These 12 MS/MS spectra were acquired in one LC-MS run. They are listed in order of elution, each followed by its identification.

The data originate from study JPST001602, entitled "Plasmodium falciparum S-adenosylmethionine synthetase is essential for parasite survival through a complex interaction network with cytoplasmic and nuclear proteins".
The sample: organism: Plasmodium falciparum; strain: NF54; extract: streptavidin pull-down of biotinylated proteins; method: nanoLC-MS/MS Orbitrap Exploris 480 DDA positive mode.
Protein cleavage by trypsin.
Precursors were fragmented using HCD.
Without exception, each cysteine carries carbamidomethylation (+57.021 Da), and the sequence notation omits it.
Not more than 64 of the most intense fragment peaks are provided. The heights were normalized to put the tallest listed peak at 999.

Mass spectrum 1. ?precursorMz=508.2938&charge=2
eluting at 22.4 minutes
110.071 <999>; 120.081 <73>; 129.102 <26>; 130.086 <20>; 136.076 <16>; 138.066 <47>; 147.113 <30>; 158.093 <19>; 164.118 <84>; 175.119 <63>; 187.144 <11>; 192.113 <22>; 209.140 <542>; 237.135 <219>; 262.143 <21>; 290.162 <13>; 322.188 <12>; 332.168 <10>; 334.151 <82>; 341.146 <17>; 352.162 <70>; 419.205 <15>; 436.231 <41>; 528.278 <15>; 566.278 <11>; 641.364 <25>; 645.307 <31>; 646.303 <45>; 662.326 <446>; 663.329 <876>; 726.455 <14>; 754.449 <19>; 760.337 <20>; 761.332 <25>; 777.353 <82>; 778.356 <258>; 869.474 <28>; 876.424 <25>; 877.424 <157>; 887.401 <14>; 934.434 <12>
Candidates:
#1 RLEELLDK (good)
Chemical formula: C44H78N12O15
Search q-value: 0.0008
Stretches of unproven order: R1-E4
What each peak is: 129.102 -> y(1)-H2O, 130.086 -> y(1)-NH3, 147.113 -> y(1), 262.143 -> y(2), 528.278 -> b(4), 641.364 -> b(5), 726.455 -> a(6), 754.449 -> b(6), 869.474 -> b(7)

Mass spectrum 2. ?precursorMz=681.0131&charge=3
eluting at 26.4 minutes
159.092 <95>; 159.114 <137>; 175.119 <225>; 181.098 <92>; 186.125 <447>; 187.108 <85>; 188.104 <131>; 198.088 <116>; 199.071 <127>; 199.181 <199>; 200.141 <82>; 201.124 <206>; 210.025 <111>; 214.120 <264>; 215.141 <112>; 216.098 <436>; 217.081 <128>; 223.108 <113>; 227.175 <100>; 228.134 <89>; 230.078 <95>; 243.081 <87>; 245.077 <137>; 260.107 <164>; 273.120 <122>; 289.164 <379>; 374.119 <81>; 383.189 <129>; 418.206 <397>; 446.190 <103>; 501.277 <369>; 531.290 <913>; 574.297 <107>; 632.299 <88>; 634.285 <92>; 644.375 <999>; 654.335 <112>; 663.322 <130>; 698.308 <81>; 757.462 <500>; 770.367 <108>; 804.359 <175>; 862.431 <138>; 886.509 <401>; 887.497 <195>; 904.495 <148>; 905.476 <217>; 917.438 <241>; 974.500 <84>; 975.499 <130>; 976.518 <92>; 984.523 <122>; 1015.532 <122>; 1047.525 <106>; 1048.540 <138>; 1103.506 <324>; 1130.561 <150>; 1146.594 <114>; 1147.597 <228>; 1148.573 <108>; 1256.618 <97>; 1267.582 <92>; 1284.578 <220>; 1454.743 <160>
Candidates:
#1 TNQDKPLNDEEILIENR (firm)
Chemical formula: C85H141N25O33
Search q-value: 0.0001
Stretches of unproven order: T1-N2, Q3-K5, P6-N8
What each peak is: 175.119 -> y(1), 188.104 -> a(2), 198.088 -> b(2)-H2O, 199.071 -> b(2)-NH3, 199.181 -> int. IL-CO, 200.141 -> int. LN-CO, 216.098 -> b(2), 217.081 -> int. DE-CO, 227.175 -> int. IL, 228.134 -> int. LN, 230.078 -> int. ND, 245.077 -> int. DE, 289.164 -> y(2), 374.119 -> int. DEE, 418.206 -> y(3), 531.290 -> y(4), 634.285 -> b(11)-NH3 2+, 644.375 -> y(5), 757.462 -> y(6), 886.509 -> y(7), 1015.532 -> y(8), 1130.561 -> y(9), 1284.578 -> b(11), 1454.743 -> y(12)

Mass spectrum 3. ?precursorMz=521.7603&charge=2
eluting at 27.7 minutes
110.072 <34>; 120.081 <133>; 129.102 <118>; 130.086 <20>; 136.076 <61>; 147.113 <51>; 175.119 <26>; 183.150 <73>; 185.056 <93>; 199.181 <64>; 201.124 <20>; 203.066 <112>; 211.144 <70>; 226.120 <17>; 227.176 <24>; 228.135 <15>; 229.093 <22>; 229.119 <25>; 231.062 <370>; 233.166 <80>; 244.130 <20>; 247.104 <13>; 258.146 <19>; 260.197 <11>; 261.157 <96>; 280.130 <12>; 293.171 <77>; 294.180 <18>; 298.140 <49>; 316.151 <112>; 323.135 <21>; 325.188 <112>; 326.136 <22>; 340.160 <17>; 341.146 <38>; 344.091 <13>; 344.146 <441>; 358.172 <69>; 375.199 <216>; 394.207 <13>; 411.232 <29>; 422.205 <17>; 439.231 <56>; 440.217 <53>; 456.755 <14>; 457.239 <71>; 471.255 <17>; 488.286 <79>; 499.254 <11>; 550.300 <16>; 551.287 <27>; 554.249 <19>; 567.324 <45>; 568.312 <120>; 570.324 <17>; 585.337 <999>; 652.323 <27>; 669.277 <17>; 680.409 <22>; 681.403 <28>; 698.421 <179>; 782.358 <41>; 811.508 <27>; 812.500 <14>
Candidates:
#1 FIIDYDEK (good)
Chemical formula: C49H71N9O16
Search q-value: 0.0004
Stretches of unproven order: F1-I2, D6-E7
What each peak is: 120.081 -> imm F, 129.102 -> y(1)-H2O, 130.086 -> y(1)-NH3, 136.076 -> imm Y, 147.113 -> y(1), 233.166 -> a(2), 258.146 -> y(2)-H2O, 261.157 -> b(2), 326.136 -> y(5)-H2O 2+, 471.255 -> b(4)-H2O, 554.249 -> y(4), 652.323 -> b(5), 669.277 -> y(5), 782.358 -> y(6)
Probable co-eluting peptide: DDLLPLNNK (2+, m/z 521.28): 231.062 -> b(2), 344.146 -> b(3), 375.199 -> y(3), 488.286 -> y(4), 585.337 -> y(5), 698.421 -> y(6), 811.508 -> y(7)

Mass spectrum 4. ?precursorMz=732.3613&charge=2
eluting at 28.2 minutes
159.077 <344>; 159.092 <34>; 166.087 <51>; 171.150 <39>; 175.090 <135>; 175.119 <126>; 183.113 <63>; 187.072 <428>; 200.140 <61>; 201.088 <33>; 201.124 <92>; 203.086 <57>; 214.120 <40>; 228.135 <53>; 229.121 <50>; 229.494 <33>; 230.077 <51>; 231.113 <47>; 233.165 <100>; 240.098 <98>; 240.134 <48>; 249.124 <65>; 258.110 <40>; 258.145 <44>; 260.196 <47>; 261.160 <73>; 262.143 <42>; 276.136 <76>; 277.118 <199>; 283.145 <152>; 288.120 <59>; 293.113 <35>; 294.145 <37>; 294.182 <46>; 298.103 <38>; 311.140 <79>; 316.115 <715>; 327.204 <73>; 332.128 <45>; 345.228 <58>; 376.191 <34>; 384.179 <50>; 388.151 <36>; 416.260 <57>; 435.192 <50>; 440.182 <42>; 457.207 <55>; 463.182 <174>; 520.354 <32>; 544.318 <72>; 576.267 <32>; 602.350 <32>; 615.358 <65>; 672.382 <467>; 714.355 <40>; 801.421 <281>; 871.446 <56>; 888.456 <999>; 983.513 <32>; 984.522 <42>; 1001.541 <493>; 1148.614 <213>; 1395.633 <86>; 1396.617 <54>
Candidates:
#1 DAEFLSEGAQAGLR (firm)
Chemical formula: C62H98N18O23
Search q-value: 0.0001
Stretches of unproven order: D1-A2, G12-L13
What each peak is: 159.077 -> a(2), 175.119 -> y(1), 183.113 -> int. LS-H2O, 187.072 -> b(2), 201.088 -> int. AE, 201.124 -> int. LS, 233.165 -> int. FL-CO, 240.098 -> int. EGA-H2O, 249.124 -> int. EF-CO, 258.110 -> int. EGA, 261.160 -> int. FL, 277.118 -> int. EF, 288.120 -> a(3), 298.103 -> b(3)-H2O, 316.115 -> b(3), 345.228 -> y(3), 416.260 -> y(4), 463.182 -> b(4), 544.318 -> y(5), 576.267 -> b(5), 615.358 -> y(6), 672.382 -> y(7), 801.421 -> y(8), 888.456 -> y(9), 984.522 -> y(10)-NH3, 1001.541 -> y(10), 1148.614 -> y(11)

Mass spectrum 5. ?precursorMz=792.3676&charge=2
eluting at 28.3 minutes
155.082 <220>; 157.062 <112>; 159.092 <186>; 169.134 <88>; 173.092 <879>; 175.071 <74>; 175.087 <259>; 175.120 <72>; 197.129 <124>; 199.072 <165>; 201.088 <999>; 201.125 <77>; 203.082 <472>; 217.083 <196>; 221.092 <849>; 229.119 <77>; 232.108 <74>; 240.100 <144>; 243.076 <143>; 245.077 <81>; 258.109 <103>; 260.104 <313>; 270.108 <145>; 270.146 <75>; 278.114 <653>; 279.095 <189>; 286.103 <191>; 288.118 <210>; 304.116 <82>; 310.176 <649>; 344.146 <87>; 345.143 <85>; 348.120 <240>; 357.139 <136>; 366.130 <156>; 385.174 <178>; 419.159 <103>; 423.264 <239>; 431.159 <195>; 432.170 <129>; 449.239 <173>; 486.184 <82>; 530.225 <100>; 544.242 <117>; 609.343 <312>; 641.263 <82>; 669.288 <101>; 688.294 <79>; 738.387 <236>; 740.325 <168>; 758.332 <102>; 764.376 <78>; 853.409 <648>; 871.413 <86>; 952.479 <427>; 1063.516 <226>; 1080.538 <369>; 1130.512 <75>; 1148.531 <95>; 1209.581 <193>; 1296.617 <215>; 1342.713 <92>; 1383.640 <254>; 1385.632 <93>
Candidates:
#1 AESSEQVDEWIYK (firm)
Chemical formula: C70H102N16O26
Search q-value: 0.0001
Stretches of unproven order: A1-E2, Y12-K13
What each peak is: 157.062 -> int. SS-H2O, 159.092 -> imm W, 173.092 -> a(2), 175.071 -> int. SS, 199.072 -> int. ES-H2O, 201.088 -> b(2), 217.083 -> int. ES, 240.100 -> int. EQ-H2O, 245.077 -> int. DE, 258.109 -> int. EQ, 270.108 -> b(3)-H2O, 286.103 -> int. ESS-H2O, 288.118 -> b(3), 304.116 -> int. ESS, 310.176 -> y(2), 344.146 -> int. VDE, 345.143 -> int. SEQ, 357.139 -> b(4)-H2O, 423.264 -> y(3), 431.159 -> int. DEW, 486.184 -> b(5)-H2O, 530.225 -> int. VDEW, 544.242 -> int. DEWI, 609.343 -> y(4), 738.387 -> y(5), 853.409 -> y(6), 952.479 -> y(7), 1063.516 -> y(8)-NH3, 1080.538 -> y(8), 1209.581 -> y(9), 1296.617 -> y(10), 1383.640 -> y(11)

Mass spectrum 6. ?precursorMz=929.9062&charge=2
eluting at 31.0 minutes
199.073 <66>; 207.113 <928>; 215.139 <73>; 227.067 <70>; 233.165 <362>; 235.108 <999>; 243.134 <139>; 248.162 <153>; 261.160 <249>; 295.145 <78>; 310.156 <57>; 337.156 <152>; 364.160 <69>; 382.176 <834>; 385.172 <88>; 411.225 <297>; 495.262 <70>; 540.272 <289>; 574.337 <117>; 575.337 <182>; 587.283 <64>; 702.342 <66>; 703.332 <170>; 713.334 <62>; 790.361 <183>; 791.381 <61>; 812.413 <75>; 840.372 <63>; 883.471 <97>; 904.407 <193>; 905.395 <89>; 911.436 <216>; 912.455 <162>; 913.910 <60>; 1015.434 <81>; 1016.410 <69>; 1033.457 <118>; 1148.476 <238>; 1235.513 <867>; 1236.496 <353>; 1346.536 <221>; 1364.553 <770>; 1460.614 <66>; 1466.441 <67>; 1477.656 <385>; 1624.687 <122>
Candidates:
#1 SFFLESDENSYEYTK (firm)
Chemical formula: C84H115N17O31
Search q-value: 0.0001
Stretches of unproven order: S1-F2, T14-K15
What each peak is: 207.113 -> a(2), 215.139 -> int. LE-CO, 233.165 -> int. FL-CO, 235.108 -> b(2), 243.134 -> int. LE, 248.162 -> y(2), 261.160 -> int. FL, 295.145 -> int. FF, 382.176 -> b(3), 411.225 -> y(3), 495.262 -> b(4), 540.272 -> y(4), 703.332 -> y(5), 790.361 -> y(6), 904.407 -> y(7), 1015.434 -> y(8)-H2O, 1016.410 -> y(8)-NH3, 1033.457 -> y(8), 1148.476 -> y(9), 1235.513 -> y(10), 1346.536 -> y(11)-H2O, 1364.553 -> y(11), 1460.614 -> y(12)-NH3, 1477.656 -> y(12), 1624.687 -> y(13)

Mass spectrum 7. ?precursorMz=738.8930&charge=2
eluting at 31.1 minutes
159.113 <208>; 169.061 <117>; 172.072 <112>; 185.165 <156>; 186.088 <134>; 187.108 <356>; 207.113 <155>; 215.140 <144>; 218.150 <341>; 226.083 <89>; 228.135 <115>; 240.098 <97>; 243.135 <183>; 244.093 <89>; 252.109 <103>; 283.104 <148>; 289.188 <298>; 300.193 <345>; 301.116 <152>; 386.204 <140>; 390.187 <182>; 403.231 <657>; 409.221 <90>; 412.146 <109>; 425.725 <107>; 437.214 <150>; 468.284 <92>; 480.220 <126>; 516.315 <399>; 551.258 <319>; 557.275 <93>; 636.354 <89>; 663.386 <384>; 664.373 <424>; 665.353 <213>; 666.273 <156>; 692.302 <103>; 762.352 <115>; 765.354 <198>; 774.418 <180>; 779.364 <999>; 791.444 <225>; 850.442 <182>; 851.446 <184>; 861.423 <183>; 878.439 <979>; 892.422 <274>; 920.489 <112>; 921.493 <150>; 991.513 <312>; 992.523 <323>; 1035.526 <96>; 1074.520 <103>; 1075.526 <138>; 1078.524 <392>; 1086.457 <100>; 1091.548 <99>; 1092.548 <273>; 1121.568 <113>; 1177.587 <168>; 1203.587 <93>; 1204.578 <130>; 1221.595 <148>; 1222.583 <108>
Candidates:
#1 SVLVSVLSACGQEK (good)
Chemical formula: C62H109N17O22S
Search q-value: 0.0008
Stretches of unproven order: S1-V2, S5-V6, L7-S8, A9-K14
What each peak is: 159.113 -> a(2), 187.108 -> b(2), 300.193 -> b(3), 386.204 -> y(3)-H2O, 468.284 -> b(5)-H2O, 692.302 -> y(6), 892.422 -> y(8), 1078.524 -> y(10), 1177.587 -> y(11)

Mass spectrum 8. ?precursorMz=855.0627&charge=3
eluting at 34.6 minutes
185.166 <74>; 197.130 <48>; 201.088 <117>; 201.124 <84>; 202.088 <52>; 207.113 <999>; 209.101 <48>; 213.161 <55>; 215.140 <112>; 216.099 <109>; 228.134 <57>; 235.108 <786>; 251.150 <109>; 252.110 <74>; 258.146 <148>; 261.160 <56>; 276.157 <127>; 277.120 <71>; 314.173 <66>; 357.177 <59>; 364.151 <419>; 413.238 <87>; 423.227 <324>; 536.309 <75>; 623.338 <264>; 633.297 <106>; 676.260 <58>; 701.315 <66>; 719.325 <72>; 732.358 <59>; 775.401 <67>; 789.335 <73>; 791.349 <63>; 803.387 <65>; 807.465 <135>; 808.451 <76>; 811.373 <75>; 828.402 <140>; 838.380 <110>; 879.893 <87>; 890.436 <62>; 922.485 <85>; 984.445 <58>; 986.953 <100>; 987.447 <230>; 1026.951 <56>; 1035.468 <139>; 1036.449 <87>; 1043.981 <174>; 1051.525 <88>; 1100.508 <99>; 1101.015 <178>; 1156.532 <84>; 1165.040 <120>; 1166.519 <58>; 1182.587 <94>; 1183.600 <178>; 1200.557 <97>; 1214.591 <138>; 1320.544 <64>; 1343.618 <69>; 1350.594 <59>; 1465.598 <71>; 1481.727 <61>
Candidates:
#1 YAELNSQYNHEYEDAISIFEK (firm)
Chemical formula: C115H163N27O40
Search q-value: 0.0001
Stretches of unproven order: S6-H10, A15-I16, E20-K21
What each peak is: 201.088 -> int. AE, 201.124 -> int. IS, 207.113 -> a(2), 216.099 -> int. SQ, 228.134 -> int. LN, 235.108 -> b(2), 252.110 -> int. NH, 258.146 -> y(2)-H2O, 261.160 -> int. IF, 276.157 -> y(2), 277.120 -> int. FE, 314.173 -> int. AEL, 357.177 -> int. ELN, 364.151 -> b(3), 423.227 -> y(3), 536.309 -> y(4), 623.338 -> y(5), 789.335 -> b(7)-NH3, 807.465 -> y(7), 922.485 -> y(8), 986.953 -> y(16) 2+, 987.447 -> y(16) 2+ isotope, 1035.468 -> y(17)-NH3 2+, 1043.981 -> y(17) 2+, 1051.525 -> y(9), 1100.508 -> y(18) 2+, 1101.015 -> y(18) 2+ isotope, 1156.532 -> y(19)-NH3 2+, 1165.040 -> y(19) 2+, 1200.557 -> y(20) 2+, 1214.591 -> y(10), 1343.618 -> y(11)

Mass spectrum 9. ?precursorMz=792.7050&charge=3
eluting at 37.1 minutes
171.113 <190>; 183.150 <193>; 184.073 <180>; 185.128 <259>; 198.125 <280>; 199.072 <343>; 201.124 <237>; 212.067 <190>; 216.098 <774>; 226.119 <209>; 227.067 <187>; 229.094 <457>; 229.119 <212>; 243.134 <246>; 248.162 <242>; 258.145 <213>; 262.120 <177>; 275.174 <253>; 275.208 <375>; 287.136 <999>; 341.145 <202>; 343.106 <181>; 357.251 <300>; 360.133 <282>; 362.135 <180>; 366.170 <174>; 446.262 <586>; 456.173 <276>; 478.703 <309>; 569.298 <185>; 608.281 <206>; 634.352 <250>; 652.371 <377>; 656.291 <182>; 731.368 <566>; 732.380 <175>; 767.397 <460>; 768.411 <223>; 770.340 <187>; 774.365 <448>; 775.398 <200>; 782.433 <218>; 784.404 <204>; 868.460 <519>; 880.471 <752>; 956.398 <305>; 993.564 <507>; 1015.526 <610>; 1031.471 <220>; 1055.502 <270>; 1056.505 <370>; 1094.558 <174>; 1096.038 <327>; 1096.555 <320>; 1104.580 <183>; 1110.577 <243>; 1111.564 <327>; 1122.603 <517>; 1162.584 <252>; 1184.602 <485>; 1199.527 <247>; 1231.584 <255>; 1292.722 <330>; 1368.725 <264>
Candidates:
#1 LDHFNFQENSEFSFYNPLK (good)
Chemical formula: C111H150N26O33
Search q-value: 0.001
Stretches of unproven order: L1-D2, H3-F6, Q7-E8, S10-E11, S13-F14, Y15-N16, P17-K19
What each peak is: 201.124 -> a(2), 229.119 -> b(2), 357.251 -> y(3), 634.352 -> y(5), 774.365 -> b(6), 868.460 -> y(7), 1015.526 -> y(8), 1031.471 -> b(8), 1231.584 -> y(10)

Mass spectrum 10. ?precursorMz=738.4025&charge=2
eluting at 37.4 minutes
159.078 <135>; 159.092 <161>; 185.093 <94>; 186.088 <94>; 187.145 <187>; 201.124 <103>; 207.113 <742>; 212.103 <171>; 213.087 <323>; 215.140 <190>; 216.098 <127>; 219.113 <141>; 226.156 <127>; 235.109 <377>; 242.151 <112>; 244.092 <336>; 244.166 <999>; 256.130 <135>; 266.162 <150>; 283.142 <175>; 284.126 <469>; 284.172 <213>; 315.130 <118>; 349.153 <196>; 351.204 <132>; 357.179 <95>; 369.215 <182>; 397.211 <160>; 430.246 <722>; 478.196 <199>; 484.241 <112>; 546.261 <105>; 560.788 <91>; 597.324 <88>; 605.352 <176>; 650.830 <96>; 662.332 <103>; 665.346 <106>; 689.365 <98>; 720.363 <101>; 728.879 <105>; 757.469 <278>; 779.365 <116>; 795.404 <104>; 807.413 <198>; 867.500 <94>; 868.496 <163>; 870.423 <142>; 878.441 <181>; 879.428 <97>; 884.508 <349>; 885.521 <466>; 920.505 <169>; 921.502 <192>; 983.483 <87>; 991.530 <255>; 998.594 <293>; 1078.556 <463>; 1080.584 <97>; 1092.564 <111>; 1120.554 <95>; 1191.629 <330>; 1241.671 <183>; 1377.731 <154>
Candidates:
#1 YANELQTLIWPK (firm)
Chemical formula: C70H106N16O19
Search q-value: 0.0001
Stretches of unproven order: Y1-A2, T7-I9, P11-K12
What each peak is: 159.092 -> imm W, 207.113 -> a(2), 226.156 -> y(2)-H2O, 235.109 -> b(2), 244.166 -> y(2), 315.130 -> int. ANE, 349.153 -> b(3), 357.179 -> int. NEL, 430.246 -> y(3), 478.196 -> b(4), 757.469 -> y(6), 867.500 -> y(7)-H2O, 868.496 -> y(7)-NH3, 885.521 -> y(7), 998.594 -> y(8), 1241.671 -> y(10)

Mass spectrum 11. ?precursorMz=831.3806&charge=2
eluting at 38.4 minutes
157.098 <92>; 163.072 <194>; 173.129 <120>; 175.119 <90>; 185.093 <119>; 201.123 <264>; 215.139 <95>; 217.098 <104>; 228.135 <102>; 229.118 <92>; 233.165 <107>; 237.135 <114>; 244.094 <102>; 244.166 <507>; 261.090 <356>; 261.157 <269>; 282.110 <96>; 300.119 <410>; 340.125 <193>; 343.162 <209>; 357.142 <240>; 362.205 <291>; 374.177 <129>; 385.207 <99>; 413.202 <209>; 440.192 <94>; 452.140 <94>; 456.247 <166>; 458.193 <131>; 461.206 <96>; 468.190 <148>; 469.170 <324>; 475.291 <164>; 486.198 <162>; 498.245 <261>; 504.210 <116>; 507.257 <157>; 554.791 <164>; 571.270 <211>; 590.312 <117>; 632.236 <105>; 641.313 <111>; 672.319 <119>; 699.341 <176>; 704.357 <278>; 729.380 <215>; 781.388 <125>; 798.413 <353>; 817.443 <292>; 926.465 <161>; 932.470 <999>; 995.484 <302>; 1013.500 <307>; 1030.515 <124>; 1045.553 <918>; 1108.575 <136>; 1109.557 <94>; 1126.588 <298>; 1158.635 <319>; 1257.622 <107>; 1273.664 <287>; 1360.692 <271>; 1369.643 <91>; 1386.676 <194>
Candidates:
#1 (-17.03)-QNNEYYESFFIPK (good)
Chemical formula: C79H104N16O24
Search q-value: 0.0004
Stretches of unproven order: Q1-N3, Y6-I11, P12-K13
What each peak is: 244.166 -> y(2), 340.125 -> b(3), 452.140 -> b(4)-NH3, 469.170 -> b(4), 507.257 -> y(8)-NH3 2+, 632.236 -> b(5), 1013.500 -> y(8)-NH3, 1030.515 -> y(8)
Probable co-eluting peptide: KNNNDLVQSIMELSG (2+, m/z 831.42): 163.072 -> y(2), 699.341 -> b(6), 798.413 -> b(7), 926.465 -> b(8), 1126.588 -> b(10), 1257.622 -> b(11), 1386.676 -> b(12)

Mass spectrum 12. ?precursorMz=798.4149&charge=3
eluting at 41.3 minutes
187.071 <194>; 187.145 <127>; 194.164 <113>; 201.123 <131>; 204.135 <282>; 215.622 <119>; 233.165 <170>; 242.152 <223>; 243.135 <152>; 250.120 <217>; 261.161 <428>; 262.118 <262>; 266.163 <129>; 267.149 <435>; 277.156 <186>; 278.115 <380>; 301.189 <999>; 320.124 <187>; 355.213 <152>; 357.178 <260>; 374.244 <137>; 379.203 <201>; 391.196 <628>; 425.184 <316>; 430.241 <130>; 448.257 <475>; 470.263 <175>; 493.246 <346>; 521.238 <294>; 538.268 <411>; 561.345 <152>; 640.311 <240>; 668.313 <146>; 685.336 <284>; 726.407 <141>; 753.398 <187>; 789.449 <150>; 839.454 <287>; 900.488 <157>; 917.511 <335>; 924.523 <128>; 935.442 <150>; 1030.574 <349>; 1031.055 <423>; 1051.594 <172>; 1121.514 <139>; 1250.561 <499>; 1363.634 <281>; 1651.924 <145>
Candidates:
#1 KFESSINEEGELIQDIIFPGK (firm)
Chemical formula: C108H169N25O36
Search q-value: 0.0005
Stretches of unproven order: K1-E8, E9-G10, D15-I16, G20-K21
What each peak is: 204.135 -> y(2), 301.189 -> y(3), 357.178 -> int. INE, 374.244 -> int. IIF, 448.257 -> y(4), 470.263 -> int. LIQD, 561.345 -> y(5), 789.449 -> y(7), 900.488 -> y(8)-NH3, 917.511 -> y(8), 935.442 -> b(8), 1121.514 -> b(10), 1250.561 -> b(11), 1363.634 -> b(12)